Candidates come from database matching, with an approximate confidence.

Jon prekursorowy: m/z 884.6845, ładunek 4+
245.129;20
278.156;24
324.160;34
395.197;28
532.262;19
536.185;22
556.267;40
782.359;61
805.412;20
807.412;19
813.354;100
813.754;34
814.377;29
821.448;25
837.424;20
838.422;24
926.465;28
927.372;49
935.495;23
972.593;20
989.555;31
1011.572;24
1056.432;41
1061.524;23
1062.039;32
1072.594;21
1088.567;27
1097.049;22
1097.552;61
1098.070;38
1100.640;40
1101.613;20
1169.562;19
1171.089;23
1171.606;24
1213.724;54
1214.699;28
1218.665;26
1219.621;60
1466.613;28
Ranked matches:
1. IGFGAFVDKPVSPYMYISPPEALENPC(+57.02)YDMK (90%)
Mass error: +15.2 ppm
Intensity explained: 29%
Bond coverage: 9 of 30
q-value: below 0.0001
From protein: Integrin beta-3 (ITGB3, P05106)
Position in protein: 177-207
Organism: Homo sapiens
Assigned peaks: 278.156 [y2], 324.160 [PPE internal], 395.197 [PPEA internal], 536.185 [PC(+57.02)YD internal], 782.359 [y13^2], 805.412 [b15^2], 807.412 [b8], 927.372 [y7], 935.495 [b9], 1056.432 [y8], 1218.665 [b12], 1466.613 [y12]

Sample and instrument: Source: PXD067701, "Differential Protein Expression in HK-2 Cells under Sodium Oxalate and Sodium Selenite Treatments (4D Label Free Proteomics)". Source organism: Homo sapiens. Sample details: strain: HK-2; material: cells. The protein sample was treated with trypsin for digestion. Note that the data were acquired on Q Exactive with HCD fragmentation.